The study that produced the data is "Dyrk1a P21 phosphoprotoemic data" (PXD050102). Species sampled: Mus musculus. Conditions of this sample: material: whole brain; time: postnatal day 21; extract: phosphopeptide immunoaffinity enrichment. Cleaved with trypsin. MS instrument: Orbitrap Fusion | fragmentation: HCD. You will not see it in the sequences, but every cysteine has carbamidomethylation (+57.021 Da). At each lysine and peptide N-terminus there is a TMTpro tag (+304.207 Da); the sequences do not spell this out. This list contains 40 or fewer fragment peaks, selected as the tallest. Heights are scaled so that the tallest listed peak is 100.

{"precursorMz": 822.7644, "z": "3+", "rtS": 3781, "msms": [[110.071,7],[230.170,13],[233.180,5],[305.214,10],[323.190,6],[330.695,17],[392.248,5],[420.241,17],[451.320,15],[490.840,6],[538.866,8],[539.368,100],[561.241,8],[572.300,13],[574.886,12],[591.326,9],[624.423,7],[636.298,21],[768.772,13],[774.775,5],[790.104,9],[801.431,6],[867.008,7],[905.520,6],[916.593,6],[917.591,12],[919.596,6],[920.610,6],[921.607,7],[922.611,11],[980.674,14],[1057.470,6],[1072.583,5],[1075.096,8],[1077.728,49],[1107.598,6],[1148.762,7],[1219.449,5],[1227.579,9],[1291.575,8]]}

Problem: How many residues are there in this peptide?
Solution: Its length is 14 residues.

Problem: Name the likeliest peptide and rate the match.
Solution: DM(+15.99)S(+79.97)PSEGDVAPPKK
Estimated probability: 98%

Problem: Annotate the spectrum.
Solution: y4++ 539.368; y4 1077.728; b3-H3PO4 636.298; b1 420.241; y1 451.320; y3 980.674; y5++ 574.886; tag ion 305.214; precursor-H3PO4+++ 790.104; b10-H3PO4 1291.575; y5 1148.762; y6++ 624.423; y11++ 867.008; precursor-CH4SO+++ 801.431; y3++ 490.840; a1 392.248; b8 1219.449

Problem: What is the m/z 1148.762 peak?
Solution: The identity of the m/z 1148.762 peak is y5: the last 5 residues (APPKK), charge 1+.

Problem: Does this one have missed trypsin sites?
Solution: Count: 1. Location: after K13.

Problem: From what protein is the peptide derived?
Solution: Capping protein inhibiting regulator of actin like (Cracdl, E9Q3M9), residues 568 to 581.